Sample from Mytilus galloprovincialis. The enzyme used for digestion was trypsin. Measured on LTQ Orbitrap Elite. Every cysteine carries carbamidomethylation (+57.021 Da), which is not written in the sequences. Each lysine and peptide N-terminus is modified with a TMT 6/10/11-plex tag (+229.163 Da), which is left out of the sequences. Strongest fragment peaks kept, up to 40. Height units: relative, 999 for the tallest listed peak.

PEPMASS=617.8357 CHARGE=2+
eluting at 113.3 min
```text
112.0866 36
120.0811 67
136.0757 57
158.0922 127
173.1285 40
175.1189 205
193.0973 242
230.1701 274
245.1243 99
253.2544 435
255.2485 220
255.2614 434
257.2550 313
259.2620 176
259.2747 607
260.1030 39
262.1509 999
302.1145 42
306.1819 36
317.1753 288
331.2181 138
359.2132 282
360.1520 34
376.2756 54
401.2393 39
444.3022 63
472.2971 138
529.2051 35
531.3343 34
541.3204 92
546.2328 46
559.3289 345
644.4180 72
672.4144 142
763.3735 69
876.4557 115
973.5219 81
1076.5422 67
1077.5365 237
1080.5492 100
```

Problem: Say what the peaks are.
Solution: 175.1189 is y(1) +R, 262.1509 is y(2) +S, 763.3735 is y(6), 876.4557 is y(7) +I, 359.2132 is b(1) +E, 472.2971 is b(2) +I, 559.3289 is b(3) +S, 672.4144 is b(4) +I, 973.5219 is b(6) +WD, 158.0922 is y(1)-NH3, 245.1243 is y(2)-NH3, 360.1520 is y(3)-NH3, 546.2328 is y(4)-NH3, 541.3204 is b(3)-H2O, 331.2181 is a(1), 444.3022 is a(2), 531.3343 is a(3), 644.4180 is a(4), 302.1145 is internal-WD, 112.0866 is imm(R-NH3), 230.1701 is tag ion

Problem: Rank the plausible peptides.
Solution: EISIWDSR
Posterior probability: 0.99
Could also be: -

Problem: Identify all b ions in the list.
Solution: b1, b2, b3, b4 and b6.

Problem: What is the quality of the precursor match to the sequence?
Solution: The calculated value is m/z 617.8351, and the resulting error is +1.0 ppm.

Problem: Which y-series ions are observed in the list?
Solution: y1, y2, y6 and y7.

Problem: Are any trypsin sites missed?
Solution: Count: 0.